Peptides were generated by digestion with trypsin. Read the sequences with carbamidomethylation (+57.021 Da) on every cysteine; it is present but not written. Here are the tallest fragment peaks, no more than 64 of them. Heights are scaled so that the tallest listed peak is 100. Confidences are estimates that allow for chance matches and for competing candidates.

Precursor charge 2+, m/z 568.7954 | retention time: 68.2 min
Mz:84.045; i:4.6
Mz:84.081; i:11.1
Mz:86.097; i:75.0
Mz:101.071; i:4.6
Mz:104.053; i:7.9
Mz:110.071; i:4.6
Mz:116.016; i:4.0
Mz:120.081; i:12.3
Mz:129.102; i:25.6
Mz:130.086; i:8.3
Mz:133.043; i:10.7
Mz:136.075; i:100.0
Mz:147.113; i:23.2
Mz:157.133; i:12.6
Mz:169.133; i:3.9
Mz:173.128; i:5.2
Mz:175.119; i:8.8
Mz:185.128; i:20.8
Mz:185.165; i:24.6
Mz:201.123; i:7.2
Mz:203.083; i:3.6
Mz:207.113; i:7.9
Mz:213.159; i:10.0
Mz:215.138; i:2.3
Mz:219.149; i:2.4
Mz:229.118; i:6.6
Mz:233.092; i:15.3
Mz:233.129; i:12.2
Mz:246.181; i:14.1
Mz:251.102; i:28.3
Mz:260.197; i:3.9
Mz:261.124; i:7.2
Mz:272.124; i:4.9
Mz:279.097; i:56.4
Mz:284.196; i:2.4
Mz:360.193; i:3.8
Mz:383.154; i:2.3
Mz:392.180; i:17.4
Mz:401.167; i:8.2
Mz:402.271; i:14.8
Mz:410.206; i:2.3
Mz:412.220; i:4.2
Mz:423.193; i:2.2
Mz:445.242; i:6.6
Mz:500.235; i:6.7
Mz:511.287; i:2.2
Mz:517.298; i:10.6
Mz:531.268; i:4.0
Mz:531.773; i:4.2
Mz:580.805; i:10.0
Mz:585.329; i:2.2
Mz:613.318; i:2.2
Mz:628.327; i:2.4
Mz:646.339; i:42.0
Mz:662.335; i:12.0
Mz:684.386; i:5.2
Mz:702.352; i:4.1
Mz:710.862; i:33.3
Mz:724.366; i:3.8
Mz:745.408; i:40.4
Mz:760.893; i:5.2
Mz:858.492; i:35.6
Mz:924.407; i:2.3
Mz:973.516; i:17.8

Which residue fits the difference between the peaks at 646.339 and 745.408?
A difference of 99.069 is observed; it matches valine (V), residue mass 99.068.

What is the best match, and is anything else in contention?
YDLVEDGVVK
Certainty: 99%

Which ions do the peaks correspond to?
{"immonium Y": 136.075, "immonium L/I": 86.097, "b2": 279.097, "y6": 646.339, "y7": 745.408, "y8": 858.492, "a2": 251.102, "y1-H2O": 129.102, "internal-LV-CO": 185.165, "y1": 147.113, "y9": 973.516, "b3": 392.180, "y4": 402.271, "y2": 246.181, "immonium K-NH3": 84.081, "y5": 517.298, "internal-LV": 213.159, "y1-NH3": 130.086, "internal-VEDG": 401.167, "internal-DL-CO": 201.123, "internal-DL": 229.118, "internal-DGV": 272.124, "immonium E-H2O": 84.045, "y6-H2O": 628.327}